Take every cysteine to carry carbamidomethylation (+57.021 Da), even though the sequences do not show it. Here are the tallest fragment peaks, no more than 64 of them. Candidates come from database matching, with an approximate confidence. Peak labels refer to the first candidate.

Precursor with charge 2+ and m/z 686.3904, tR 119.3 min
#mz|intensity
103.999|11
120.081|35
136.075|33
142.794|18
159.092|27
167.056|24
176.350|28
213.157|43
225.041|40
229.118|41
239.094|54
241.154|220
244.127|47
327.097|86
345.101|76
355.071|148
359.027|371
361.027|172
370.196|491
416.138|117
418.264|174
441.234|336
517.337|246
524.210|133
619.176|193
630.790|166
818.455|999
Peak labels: 418.264 y4, 517.337 y5, 818.455 y8, 241.154 b2, 370.196 b3, 441.234 b4, 213.157 a2, 229.118 VE internal
Call: [Formyl]-LVEAIATEVGLTK 0.90
Formula: C61H106N14O21
Calculated monoisotopic mass: 1370.7657 Da
Bonds covered: 6 of 12
Organism: Chlamydomonas reinhardtii
Neutral mass: 1370.766 Da

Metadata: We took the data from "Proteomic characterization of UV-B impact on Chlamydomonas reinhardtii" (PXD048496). The biological material was derived from Chlamydomonas reinhardtii. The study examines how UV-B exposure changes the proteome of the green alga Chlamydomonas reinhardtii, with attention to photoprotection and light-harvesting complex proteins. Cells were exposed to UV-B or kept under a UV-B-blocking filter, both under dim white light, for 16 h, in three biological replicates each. Experimental condition: material: cells, membrane-enriched pellet; treatment: UV-B; time: 16 h; medium: High Salt Medium. Digested with trypsin. The instrument used was Q Exactive HF.